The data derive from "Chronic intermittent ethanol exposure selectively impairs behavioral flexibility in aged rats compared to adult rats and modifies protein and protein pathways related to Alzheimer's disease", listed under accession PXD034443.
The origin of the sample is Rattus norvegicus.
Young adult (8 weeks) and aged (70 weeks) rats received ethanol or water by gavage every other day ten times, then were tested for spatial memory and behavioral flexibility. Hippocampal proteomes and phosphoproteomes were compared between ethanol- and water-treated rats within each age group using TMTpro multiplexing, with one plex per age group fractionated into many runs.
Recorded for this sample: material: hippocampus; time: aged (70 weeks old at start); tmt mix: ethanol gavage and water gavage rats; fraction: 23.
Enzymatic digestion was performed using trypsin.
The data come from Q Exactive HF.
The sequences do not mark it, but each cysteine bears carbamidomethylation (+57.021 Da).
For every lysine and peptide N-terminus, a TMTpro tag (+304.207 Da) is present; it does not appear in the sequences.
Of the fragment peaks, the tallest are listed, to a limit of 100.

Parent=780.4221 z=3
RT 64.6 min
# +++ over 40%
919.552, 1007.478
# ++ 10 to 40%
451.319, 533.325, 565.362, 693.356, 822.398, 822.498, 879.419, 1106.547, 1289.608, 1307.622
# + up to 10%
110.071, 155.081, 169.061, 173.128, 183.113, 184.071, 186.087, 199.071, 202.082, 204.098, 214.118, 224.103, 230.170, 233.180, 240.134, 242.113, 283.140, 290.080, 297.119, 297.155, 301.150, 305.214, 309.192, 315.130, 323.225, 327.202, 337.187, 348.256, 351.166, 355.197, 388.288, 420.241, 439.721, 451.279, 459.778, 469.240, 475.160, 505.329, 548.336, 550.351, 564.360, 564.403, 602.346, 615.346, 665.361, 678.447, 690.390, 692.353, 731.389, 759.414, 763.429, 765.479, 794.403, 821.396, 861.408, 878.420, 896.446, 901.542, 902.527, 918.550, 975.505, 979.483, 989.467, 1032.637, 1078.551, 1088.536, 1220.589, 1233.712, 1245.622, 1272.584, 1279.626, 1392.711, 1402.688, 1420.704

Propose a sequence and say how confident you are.
DICEGQVNSLPGSINK (secure)

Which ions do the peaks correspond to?
155.081 → internal PG
184.071 → internal NS-H2O
186.087 → internal GQ
202.082 → internal NS
214.118 → internal VN
224.103 → internal PGS-H2O
242.113 → internal PGS
283.140 → internal VNS-H2O
290.080 → internal CE
297.119 → internal EGQ-H2O
301.150 → internal VNS
305.214 → intact tag
315.130 → internal EGQ
355.197 → internal SLPG
420.241 → b1
451.279 → y6-H2O++
451.319 → y1
469.240 → internal PGSIN
475.160 → internal CEGQ
505.329 → a2
533.325 → b2
548.336 → y2-NH3
565.362 → y2
665.361 → a3
678.447 → y3
693.356 → b3
765.479 → y4
794.403 → a4
822.398 → b4
822.498 → y5
861.408 → b5-H2O
879.419 → b5
901.542 → y6-H2O
902.527 → y6-NH3
919.552 → y6
979.483 → a6
989.467 → b6-H2O
1007.478 → b6
1032.637 → y7
1078.551 → a7
1088.536 → b7-H2O
1106.547 → b7
1220.589 → b8
1233.712 → y9
1279.626 → a9
1289.608 → b9-H2O
1307.622 → b9
1392.711 → a10
1402.688 → b10-H2O
1420.704 → b10

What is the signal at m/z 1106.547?
m/z 1106.547 is due to b7, that is, the first 7 residues (DICEGQV), charge 1+.